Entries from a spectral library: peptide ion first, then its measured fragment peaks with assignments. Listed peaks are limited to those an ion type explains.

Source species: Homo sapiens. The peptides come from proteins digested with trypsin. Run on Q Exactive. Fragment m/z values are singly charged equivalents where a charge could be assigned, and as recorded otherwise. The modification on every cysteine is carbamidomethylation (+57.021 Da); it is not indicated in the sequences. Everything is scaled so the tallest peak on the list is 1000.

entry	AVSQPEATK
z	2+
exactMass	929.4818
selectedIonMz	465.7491
         m/z    abundance        label
     101.071           42   immonium Q
     129.102          174       y1-H2O
     130.086           84       y1-NH3
     143.118         1000           a2
     147.112          207           y1
     169.097           16  int. VS-H2O
     171.112          334           b2
     187.108           16      int. VS
     198.087           19  int. SQ-H2O
     199.108           31   int. PE-CO
     216.097          171      int. SQ
     227.102          101      int. PE
     230.150           18           a3
     240.134           11       b3-H2O
     248.160           61           y2
     258.144           36           b3
     298.139          153     int. PEA
     301.187           21       y3-H2O
     319.197          158           y3
     399.187           70    int. PEAT
     448.243           50           y4
     527.284           70       y5-H2O
     545.292          924           y5
     655.342           61       y6-H2O
     656.324          107       y6-NH3
     742.368           51       y7-H2O
     760.382          612           y7
Confidence: 0.99

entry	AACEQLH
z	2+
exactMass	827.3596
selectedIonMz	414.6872
         m/z    abundance        label
     101.071          124   immonium Q
     102.055           49   immonium E
     110.072          392   immonium H
     115.087          923           a2
     133.043          462 immonium C(cam)
     143.081          358           b2
     156.077         1000           y1
     204.080           65   int. AC-CO
     232.075           95      int. AC
     240.097           36  int. EQ-H2O
     242.149           30      int. QL
     251.149           62       y2-H2O
     258.107           65      int. EQ
     262.086           95   int. CE-CO
     269.160          343           y2
     290.080          201      int. CE
     303.110           47           b3
     361.118           32     int. ACE
     379.207           76       y3-H2O
     380.191          180       y3-NH3
     397.220           92           y3
     400.127           30 int. CEQ-H2O
     418.139          526     int. CEQ
     489.175           36    int. ACEQ
     508.251          223       y4-H2O
     526.261          260           y4
     531.223           82    int. CEQL
     668.278          152       y5-H2O
     669.265           81       y5-NH3
     686.292          577           y5
     757.327          101           y6
Confidence: 0.99

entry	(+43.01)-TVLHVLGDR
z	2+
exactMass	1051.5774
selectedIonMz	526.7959
         m/z    abundance        label
     110.071          374   immonium H
     112.087           50 immonium R-NH3
     145.060           82           b1
     158.092          108       y1-NH3
     175.118          310           y1
     209.140           74   int. HV-CO
     223.154           35   int. LH-CO
     226.118          340       b2-H2O
     237.134           84      int. HV
     244.128          128           b2
     251.150           86      int. LH
     272.134           19       y2-H2O
     330.138           15       y3-NH3
     347.166           96           y3
     350.217           80     int. VLH
     357.211           41           b3
     443.223           32       y4-NH3
     454.769           35         y8++
     460.250          344           y4
     494.271           64           b4
     559.318          507           y5
     679.352           17       y6-NH3
     696.376         1000           y6
     809.460          400           y7
     908.533           15           y8
Confidence: 0.90

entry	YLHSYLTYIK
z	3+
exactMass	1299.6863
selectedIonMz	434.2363
         m/z    abundance        label
     110.071          319   immonium H
     129.102          249       y1-H2O
     130.086          185       y1-NH3
     136.075         1000   immonium Y
     147.112          315           y1
     197.128           42  int. LT-H2O
     207.086           49  int. HS-H2O
     215.138           23      int. LT
     223.155           43   int. LH-CO
     225.097           80      int. HS
     237.123          180   int. TY-CO
     242.186           29       y2-H2O
     249.159          174           a2
     251.149          114      int. LH
     260.196          236           y2
     265.117          199      int. TY
     277.154           29           b2
     338.180           34     int. LHS
     360.193           45 int. YLT-H2O
     370.149           23 int. HSY-H2O
     378.203           33     int. YLT
     388.162           24     int. HSY
     396.202           20       b3-H2O
     414.212          120           b3
     423.258          137           y3
     473.250           31           a4
     483.230          111       b4-H2O
     501.242          102           b4
     524.307          226           y4
     636.312          180           a5
     637.393           37           y5
     646.295          109       b5-H2O
     664.303           63           b5
     860.431           34       b7-H2O
     887.484           66           y7
    1006.537           48       y8-H2O
    1024.543           48           y8
Confidence: 0.99